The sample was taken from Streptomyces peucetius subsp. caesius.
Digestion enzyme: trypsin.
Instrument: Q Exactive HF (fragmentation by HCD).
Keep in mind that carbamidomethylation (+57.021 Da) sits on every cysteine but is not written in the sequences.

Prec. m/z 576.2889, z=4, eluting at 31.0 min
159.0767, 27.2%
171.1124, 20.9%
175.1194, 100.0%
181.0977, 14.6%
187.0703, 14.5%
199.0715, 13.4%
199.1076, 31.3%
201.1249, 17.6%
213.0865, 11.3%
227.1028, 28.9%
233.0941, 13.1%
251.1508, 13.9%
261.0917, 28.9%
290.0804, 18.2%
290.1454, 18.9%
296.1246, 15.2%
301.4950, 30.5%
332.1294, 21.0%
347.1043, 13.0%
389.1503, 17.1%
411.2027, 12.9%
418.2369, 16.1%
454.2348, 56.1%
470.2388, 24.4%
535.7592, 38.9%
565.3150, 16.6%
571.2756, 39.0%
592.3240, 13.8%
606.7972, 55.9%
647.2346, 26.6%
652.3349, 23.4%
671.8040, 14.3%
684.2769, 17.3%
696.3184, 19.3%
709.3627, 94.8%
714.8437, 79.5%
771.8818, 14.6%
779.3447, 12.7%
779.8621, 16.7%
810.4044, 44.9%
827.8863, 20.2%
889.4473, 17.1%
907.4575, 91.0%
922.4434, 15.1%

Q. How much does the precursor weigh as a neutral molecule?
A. 2301.126 Da. Working: subtract the proton mass 1.00728 from the m/z, then multiply by 4.

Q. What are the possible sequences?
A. TGCEVHLKVEGANPTGSFKDR (confident, 99%)

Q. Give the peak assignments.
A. b2 at 159.08, internal PT-28 at 171.11, y1 at 175.12, internal PT-18 at 181.10, internal EG at 187.07, internal PT at 199.11, internal HL at 251.15, internal CE at 290.08, y2 at 290.15, internal GCE at 347.10, internal CEV at 389.15, y3 at 418.24, y8^2 at 454.23, y4 at 565.32, y5 at 652.33, b6 at 684.28, y6 at 709.36, b7-18 at 779.34, y7 at 810.40, y8-18 at 889.45, y8 at 907.46

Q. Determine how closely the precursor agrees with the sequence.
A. That is an error of +4.0 ppm, since the calculated m/z is 576.2866.

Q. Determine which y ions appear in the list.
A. y1, y2, y3, y4, y5, y6, y7 and y8.

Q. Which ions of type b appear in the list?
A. b2 and b6.

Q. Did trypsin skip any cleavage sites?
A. Missed cleavages: 2; C-terminal to K8 and K19.